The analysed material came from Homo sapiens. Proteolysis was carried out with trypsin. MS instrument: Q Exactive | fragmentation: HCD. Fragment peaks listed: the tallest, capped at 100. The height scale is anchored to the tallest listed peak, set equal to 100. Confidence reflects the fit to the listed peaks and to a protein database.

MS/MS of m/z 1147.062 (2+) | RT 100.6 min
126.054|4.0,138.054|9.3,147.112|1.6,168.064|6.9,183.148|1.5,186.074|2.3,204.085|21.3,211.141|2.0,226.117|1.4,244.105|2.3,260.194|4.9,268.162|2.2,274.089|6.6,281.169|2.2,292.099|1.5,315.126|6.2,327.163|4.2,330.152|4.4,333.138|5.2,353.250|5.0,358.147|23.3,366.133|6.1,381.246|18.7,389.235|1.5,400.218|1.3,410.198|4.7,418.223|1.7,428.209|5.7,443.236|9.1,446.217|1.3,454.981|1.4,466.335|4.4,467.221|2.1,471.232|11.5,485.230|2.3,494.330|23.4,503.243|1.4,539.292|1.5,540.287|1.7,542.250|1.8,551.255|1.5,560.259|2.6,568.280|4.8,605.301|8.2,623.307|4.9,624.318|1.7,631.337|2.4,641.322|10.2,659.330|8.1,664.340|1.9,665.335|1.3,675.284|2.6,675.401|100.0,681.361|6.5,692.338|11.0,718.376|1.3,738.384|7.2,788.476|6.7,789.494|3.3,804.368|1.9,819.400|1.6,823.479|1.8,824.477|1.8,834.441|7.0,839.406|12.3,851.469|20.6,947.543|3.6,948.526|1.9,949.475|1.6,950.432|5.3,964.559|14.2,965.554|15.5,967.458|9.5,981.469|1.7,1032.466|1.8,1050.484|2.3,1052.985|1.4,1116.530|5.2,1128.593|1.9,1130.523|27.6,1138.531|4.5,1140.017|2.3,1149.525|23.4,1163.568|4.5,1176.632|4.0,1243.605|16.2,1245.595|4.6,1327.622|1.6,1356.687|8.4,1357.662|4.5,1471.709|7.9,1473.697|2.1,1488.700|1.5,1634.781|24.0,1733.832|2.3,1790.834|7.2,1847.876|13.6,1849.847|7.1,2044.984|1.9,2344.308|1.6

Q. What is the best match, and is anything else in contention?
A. TSGSLGGVYDLLYQFSSEELK
Conf.: firm

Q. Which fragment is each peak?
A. 147.112 y1 | 260.194 y2 | 315.126 b4-H2O | 333.138 b4 | 389.235 y3 | 418.223 a5 | 428.209 b5-H2O | 446.217 b5 | 485.230 b6-H2O | 503.243 b6 | 542.250 b7-H2O | 560.259 b7 | 605.301 y5 | 631.337 a8 | 641.322 b8-H2O | 659.330 b8 | 692.338 y6 | 804.368 b9-H2O | 839.406 y7 | 950.432 y8-NH3 | 967.458 y8 | 1050.484 b11 | 1130.523 y9 | 1138.531 prec-NH3(2+) | 1163.568 b12 | 1243.605 y10 | 1356.687 y11 | 1471.709 y12 | 1634.781 y13 | 1733.832 y14 | 1790.834 y15 | 1847.876 y16

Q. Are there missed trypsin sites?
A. It has none.

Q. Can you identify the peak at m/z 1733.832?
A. Peak m/z 1733.832 -> y14: the last 14 residues (VYDLLYQFSSEELK), charge 1+.